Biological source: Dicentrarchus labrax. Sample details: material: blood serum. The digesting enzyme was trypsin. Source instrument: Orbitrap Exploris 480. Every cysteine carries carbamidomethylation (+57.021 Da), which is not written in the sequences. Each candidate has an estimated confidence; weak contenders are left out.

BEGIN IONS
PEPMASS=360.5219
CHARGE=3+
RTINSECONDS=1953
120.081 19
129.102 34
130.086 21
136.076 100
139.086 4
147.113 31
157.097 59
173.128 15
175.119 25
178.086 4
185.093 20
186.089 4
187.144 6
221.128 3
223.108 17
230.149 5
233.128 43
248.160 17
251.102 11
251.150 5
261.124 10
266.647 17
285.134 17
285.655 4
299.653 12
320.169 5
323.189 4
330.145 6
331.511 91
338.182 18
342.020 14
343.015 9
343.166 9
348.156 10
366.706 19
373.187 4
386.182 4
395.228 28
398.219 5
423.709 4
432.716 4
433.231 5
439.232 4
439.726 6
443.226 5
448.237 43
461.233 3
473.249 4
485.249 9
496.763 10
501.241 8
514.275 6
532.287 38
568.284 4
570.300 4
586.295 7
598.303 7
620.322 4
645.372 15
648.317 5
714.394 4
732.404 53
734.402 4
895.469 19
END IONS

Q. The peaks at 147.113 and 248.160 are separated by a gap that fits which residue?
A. The residue matching the gap of 101.047 is threonine (T), residue mass 101.048.

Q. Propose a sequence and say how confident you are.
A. SPYSIHFTK
Posterior probability: 99%

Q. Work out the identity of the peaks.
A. 120.081 [Imm-F], 129.102 [y1-18], 130.086 [y1-17], 136.076 [Imm-Y], 147.113 [y1], 157.097 [a2], 185.093 [b2], 223.108 [internal-YS-28], 230.149 [y2-18], 233.128 [internal-PY-28], 248.160 [y2], 251.102 [internal-YS], 251.150 [internal-IH], 261.124 [internal-PY], 266.647 [y4^2+], 285.134 [internal-HF], 320.169 [internal-SIH-18], 323.189 [y5^2+], 330.145 [b3-18], 331.511 [y8^3+], 338.182 [internal-SIH], 343.166 [b6^2+], 348.156 [b3], 366.706 [y6^2+], 386.182 [internal-HFT], 395.228 [y3], 398.219 [internal-IHF], 439.232 [y7-18^2+], 439.726 [y7-17^2+], 448.237 [y7^2+], 485.249 [internal-SIHF], 496.763 [y8^2+], 514.275 [y4-18], 532.287 [y4], 645.372 [y5], 714.394 [y6-18], 732.404 [y6], 895.469 [y7]